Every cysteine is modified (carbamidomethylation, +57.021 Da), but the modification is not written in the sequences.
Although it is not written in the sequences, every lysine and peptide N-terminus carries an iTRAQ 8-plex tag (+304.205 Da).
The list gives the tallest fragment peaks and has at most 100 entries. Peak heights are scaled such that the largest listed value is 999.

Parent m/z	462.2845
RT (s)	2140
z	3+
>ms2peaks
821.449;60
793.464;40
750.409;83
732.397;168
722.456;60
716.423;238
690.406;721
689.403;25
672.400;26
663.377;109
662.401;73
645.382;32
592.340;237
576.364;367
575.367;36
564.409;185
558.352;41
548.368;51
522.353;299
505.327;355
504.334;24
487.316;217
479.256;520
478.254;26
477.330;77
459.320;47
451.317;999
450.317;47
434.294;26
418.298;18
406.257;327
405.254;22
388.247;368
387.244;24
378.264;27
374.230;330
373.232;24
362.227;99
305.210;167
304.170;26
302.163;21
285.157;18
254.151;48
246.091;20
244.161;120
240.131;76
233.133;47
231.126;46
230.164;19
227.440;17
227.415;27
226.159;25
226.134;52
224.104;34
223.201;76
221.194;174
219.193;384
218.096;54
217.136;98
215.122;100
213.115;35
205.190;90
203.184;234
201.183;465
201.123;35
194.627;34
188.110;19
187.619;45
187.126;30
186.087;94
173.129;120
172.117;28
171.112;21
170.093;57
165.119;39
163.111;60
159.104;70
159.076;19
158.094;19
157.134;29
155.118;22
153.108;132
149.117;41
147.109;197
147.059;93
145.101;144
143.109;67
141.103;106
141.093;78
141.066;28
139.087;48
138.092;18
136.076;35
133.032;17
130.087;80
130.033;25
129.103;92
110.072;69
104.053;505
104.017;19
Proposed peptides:
1) TVANMIK [0.95]
Elemental formula: C47[13C]14H109N15[15N]2O16S | Mass error: -3.8 ppm | Bond coverage: 6 of 6 | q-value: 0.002 | Residues whose order the peaks leave open: none
Assignments: [(451.317, "y1"), (690.406, "b4"), (104.053, "immonium M"), (576.364, "b3"), (505.327, "b2"), (406.257, "b1"), (487.316, "b2-18"), (564.409, "y2"), (305.210, "tag ion"), (477.330, "a2"), (821.449, "b5"), (548.368, "a3"), (558.352, "b3-18"), (378.264, "a1"), (672.400, "b4-18"), (434.294, "y1-17"), (226.159, "y1^2"), (405.254, "y4^2")]

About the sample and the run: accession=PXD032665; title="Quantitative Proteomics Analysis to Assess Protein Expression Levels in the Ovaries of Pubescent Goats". Organism(s): Capra hircus. The sample: strain: Anhui white goat; material: ovary; itraq mix: prepubertal and pubertal ovaries. Peptides were produced with trypsin as the protease. The instrument in this experiment was Q Exactive HF.